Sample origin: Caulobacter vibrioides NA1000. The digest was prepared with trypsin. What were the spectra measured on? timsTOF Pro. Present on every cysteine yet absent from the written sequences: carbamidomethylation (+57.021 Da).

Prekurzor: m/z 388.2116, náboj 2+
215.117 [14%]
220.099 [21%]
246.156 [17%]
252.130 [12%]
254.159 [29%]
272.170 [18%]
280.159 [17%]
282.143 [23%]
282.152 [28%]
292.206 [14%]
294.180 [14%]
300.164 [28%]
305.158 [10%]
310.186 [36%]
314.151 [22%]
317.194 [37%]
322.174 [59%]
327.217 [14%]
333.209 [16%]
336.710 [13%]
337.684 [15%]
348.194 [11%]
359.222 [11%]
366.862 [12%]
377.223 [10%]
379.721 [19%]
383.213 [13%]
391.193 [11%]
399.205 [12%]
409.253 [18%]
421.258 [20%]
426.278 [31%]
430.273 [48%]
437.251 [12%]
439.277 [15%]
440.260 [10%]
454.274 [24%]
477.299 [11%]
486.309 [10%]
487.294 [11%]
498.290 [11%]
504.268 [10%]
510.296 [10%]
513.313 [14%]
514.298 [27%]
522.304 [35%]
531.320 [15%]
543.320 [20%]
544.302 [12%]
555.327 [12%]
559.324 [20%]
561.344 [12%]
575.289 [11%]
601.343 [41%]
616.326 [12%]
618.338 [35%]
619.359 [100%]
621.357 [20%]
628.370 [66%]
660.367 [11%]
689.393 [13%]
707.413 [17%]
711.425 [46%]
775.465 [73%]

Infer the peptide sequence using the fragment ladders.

The precursor has m/z 388.2116 and charge 2+, which gives a neutral mass of 774.409 Da.

From a start of water plus a proton (19.018), the y ions read from the C-terminal end:
y2 246.156: +227.138 = a gap that could be A + R, or L/I + N, or Q + V
y3 317.194: +71.038 = A
y4 430.273: +113.079 = L/I
y5 531.320: +101.047 = T
y6 628.370: +97.050 = P
MH+ minus the last y ion: 147.05 = M(+15.99)

So far the sequence reads M[+15.9949]PTLA<gap 227.138>, with masses in place of the unread parts. Read L as L or I.

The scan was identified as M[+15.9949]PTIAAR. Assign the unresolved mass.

AR weighs 227.138, for the gap of 227.138.
Calculated mass 774.406 Da; observed 774.409 Da.

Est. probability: 99%
Peak annotations: 246.156 is y2, 282.143 is b3-CH4SO, 300.164 is y3-NH3, 317.194 is y3, 430.273 is y4, 513.313 is y5-H2O, 514.298 is y5-NH3, 531.320 is y5, 628.370 is y6